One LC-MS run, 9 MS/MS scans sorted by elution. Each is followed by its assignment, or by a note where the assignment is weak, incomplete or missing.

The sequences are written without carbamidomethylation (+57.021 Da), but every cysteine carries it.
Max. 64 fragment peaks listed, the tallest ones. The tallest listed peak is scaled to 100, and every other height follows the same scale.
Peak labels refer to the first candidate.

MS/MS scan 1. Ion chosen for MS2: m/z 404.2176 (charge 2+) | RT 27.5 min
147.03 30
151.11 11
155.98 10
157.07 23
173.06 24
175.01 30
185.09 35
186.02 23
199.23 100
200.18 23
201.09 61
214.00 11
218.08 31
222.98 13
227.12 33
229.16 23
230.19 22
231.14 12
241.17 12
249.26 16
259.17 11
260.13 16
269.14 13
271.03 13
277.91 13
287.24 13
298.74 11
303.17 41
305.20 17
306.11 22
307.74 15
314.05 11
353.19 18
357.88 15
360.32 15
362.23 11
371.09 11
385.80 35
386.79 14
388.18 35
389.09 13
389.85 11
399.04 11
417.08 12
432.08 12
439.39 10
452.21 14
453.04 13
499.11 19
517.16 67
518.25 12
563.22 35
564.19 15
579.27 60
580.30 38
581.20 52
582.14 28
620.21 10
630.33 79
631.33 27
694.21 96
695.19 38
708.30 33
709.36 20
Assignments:
y1+ +K 147.03
y2+ +A 218.08
y3+ +S 305.20
y4+ +M(+15.99) 452.21
y5+ +E 581.20
y6+ +L 694.21
b2+ +IL 227.12
a2+ 199.23
y6+ M+1 695.19
Leading candidate: ILEM(+15.99)SAK
Chance of being right: 95%
PTMs: oxidation on M4
Formula: C34H62N8O12S

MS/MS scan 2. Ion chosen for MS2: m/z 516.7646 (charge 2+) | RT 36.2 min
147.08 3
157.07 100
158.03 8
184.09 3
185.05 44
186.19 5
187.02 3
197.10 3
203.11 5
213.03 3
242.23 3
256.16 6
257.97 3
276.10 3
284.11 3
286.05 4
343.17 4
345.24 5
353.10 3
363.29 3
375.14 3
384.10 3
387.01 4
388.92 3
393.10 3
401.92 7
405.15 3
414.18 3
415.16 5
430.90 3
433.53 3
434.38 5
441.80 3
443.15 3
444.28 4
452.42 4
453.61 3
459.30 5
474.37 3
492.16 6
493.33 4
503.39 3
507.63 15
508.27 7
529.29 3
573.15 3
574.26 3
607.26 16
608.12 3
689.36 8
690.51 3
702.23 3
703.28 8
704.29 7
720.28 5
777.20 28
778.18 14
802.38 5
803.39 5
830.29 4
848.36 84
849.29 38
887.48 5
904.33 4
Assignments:
y1+ +K 147.08
y2+ +E 276.10
y3+ +E 405.15
y4+ +S 492.16
y5+ +D 607.26
y6+ +I 720.28
y7+ +G 777.20
y8+ +A 848.36
b2+ +AI 185.05
b3+ +A 256.16
y6-H2O+ 702.23
y6-NH3+ 703.28
a2+ 157.07
p-H2O++ 507.63
y5+ M+1 608.12
y7+ M+1 778.18
y8+ M+1 849.29
Leading candidate: AIAGIDSEEK
Chance of being right: 99%
PTMs: none
Formula: C43H73N11O18

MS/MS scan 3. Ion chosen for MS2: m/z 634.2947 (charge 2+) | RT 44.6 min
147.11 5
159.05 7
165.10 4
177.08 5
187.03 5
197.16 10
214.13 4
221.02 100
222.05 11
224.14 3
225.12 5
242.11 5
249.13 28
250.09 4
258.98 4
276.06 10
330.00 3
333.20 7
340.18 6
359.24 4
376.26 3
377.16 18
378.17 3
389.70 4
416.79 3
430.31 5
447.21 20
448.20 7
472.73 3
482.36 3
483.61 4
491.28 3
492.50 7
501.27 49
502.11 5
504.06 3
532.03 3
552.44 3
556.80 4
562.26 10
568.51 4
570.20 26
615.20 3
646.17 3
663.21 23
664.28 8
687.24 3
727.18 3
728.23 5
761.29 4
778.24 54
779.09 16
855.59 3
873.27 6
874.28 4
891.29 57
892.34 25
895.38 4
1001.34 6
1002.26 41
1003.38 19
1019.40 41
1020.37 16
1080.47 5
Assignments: -
Leading candidate: unknown

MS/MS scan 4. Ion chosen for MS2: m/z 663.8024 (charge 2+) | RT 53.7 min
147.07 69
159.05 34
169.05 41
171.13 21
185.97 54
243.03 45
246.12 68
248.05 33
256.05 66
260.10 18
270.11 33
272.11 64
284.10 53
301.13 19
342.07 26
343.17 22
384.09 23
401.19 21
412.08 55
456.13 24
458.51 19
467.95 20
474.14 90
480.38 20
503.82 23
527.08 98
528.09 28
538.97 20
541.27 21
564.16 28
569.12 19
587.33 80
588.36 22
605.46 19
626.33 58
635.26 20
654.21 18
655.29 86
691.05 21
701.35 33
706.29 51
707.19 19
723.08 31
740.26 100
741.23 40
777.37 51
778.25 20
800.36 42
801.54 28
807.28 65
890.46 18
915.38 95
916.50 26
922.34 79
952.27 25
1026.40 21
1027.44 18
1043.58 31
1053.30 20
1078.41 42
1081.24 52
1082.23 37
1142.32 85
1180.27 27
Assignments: -
Leading candidate: none found

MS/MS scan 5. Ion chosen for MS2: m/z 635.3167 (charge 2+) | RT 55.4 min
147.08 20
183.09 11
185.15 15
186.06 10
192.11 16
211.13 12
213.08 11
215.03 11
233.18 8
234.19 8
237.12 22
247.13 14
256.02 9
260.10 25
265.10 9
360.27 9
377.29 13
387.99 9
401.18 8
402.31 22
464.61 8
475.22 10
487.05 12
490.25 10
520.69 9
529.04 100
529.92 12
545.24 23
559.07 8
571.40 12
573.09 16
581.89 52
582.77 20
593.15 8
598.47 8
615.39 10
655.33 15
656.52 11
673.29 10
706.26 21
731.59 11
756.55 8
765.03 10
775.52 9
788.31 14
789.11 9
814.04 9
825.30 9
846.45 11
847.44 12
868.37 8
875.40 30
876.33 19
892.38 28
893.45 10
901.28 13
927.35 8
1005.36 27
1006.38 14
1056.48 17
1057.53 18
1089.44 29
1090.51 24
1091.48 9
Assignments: -
Leading candidate: none found

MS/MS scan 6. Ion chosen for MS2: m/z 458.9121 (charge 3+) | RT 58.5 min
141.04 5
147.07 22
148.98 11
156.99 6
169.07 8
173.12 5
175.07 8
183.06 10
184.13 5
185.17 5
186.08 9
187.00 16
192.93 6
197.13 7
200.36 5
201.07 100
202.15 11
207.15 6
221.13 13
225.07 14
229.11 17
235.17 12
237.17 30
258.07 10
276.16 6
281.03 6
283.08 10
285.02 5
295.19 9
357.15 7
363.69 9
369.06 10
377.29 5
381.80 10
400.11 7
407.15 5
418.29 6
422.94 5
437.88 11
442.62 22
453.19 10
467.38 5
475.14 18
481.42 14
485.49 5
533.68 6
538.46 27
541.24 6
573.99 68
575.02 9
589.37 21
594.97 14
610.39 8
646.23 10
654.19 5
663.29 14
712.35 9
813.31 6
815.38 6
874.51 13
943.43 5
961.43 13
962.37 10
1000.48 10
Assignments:
y1+ +K 147.07
y2+ +E 276.16
y3+ +T 377.29
y5+ +RI 646.23
y7+ +LD 874.51
y7++ 437.88
y8+ +S 961.43
y8++ 481.42
y9++ +N 538.46
y10++ +A 573.99
b2+ +DL 229.11
y2-H2O+ 258.07
a2+ 201.07
p-H2O+++ 453.19
y8+ M+1 962.37
Leading candidate: DLANSLDRITEK
Chance of being right: 95%
PTMs: none
Formula: C57H99N17O22

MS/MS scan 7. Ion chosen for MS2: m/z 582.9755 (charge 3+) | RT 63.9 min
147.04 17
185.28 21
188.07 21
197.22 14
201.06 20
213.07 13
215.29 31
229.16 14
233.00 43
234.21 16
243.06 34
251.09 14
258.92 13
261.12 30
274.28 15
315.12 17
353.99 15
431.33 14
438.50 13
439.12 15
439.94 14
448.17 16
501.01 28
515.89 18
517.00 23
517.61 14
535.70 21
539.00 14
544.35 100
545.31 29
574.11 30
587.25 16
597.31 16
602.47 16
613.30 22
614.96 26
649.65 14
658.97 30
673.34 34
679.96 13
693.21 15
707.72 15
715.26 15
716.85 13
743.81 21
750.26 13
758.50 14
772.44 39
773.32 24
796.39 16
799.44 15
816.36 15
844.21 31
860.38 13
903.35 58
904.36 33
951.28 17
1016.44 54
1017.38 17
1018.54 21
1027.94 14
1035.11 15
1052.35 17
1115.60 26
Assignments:
y1+ +K 147.04
y5+ 544.35
y6+ +E 673.34
y7+ +V 772.44
y8+ +M 903.35
y9+ +L 1016.44
y10+ +V 1115.60
y11++ +L 614.96
y13++ +NS 715.26
y14++ +G 743.81
b2+ +ME 261.12
b8+ 844.21
b11++ +MVE 602.47
b2-H2O+ 243.06
a2+ 233.00
y5+ M+1 545.31
y7+ M+1 773.32
y8+ M+1 904.36
y9+ M+1 1017.38
Leading candidate: MEGNSLVLMVEPTAKK
Chance of being right: 99%
PTMs: none
Formula: C75H131N19O24S2

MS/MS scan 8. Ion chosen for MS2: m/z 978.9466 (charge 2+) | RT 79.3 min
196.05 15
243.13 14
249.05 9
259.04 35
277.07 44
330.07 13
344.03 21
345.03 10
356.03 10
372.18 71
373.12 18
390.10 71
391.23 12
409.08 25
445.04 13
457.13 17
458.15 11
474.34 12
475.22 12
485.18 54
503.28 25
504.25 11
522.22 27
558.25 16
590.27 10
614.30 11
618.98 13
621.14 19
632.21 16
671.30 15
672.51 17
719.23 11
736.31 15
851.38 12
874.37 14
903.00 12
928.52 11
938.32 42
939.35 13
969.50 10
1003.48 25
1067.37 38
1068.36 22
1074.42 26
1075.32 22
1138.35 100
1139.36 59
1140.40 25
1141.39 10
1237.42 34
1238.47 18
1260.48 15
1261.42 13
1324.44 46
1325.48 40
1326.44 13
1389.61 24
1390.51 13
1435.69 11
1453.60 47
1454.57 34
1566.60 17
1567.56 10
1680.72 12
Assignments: -
Leading candidate: not identified

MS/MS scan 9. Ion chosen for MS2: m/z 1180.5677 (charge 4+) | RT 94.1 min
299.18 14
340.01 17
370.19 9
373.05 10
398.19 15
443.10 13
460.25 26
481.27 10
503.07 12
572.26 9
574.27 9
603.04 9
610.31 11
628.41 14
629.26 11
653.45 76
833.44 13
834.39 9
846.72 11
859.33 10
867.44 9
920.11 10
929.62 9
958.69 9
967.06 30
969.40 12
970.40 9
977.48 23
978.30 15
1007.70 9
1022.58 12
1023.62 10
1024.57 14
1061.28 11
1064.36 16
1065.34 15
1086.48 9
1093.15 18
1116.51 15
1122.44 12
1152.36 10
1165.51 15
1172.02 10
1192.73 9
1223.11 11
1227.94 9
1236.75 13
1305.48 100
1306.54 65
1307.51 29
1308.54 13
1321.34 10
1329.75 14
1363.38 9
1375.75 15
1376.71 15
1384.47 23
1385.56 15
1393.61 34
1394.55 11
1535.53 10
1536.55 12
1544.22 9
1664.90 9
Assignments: -
Leading candidate: not identified

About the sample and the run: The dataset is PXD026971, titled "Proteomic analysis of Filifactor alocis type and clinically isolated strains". The sample analysed here came from Filifactor alocis. The sample: material: cells; medium: fastidious anaerobe agar; time: 3 days; extract: tryptic digest (PreOmics iST). The sample was digested using trypsin. Note that the data were acquired on Orbitrap Fusion with HCD fragmentation. Fragment tolerance: 0.5 m/z.